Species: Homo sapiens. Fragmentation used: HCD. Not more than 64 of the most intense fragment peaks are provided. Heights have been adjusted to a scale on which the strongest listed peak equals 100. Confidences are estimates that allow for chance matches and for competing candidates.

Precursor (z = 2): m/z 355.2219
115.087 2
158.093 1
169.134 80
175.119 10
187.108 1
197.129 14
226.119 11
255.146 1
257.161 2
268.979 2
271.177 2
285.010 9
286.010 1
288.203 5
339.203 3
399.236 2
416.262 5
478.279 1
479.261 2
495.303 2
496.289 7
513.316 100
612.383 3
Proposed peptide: PVPQLR (prob. 0.99)
Modified residues: none | Calculated mass: 708.4283 Da | Bond coverage: 5 of 5 | Residues whose order the peaks leave open: none
Annotated peaks:
y4 513.32
a2 169.13
b2 197.13
int(PQ) 226.12
y1 175.12
y4-NH3 496.29
y3 416.26
y2 288.20
int(PQL) 339.20
y5 612.38
y4(2+) 257.16
y2-NH3 271.18
y4-H2O 495.30
y3-NH3 399.24
y1-NH3 158.09